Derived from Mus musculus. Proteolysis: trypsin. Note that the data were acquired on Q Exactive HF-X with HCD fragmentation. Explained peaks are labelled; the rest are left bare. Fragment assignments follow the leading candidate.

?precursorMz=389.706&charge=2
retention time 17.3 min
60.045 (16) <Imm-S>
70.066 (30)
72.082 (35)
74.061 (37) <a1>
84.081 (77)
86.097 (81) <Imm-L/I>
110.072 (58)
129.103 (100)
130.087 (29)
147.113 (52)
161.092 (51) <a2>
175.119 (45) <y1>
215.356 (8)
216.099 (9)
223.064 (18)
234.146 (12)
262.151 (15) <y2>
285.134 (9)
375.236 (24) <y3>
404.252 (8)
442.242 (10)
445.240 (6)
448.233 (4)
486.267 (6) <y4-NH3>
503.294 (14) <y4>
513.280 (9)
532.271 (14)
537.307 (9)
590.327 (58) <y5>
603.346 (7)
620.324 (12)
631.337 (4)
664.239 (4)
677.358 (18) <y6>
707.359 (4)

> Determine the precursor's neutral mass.
The calculation (m/z − 1.00728) × 2 returns 777.397 Da.

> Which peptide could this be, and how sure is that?
TSSQLSR - very strong

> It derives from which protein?
Transcription initiation factor TFIID subunit 1 (Taf1, Q80UV9), residues 1134 to 1140.